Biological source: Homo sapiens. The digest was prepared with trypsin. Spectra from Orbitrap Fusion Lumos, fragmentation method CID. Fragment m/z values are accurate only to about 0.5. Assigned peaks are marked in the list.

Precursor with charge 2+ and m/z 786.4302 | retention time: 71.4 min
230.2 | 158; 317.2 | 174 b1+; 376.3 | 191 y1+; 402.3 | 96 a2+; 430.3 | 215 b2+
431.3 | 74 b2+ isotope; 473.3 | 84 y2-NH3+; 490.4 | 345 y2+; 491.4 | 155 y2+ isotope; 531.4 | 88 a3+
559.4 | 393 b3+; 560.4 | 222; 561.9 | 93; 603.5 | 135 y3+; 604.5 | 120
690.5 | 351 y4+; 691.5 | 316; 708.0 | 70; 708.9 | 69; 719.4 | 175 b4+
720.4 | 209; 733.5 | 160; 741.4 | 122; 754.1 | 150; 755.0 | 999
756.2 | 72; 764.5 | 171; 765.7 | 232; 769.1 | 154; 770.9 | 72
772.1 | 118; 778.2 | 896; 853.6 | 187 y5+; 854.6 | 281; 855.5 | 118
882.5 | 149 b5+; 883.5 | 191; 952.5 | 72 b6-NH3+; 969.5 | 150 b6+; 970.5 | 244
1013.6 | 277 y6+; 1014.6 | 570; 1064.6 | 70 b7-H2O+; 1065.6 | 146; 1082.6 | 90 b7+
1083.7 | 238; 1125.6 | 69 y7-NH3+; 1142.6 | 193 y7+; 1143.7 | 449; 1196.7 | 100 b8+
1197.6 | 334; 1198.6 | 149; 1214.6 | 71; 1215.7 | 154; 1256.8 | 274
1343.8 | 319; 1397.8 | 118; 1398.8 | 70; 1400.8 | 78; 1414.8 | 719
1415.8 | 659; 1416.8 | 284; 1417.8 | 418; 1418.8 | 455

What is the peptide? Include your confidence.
{"[TMT6plex]-SIEC[Carbamidomethyl]YSINK[TMT6plex]": 0.99}

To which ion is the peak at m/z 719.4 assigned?
m/z 719.4 is labelled b4+, which refers to the first 4 residues (SIEC), charge 1+.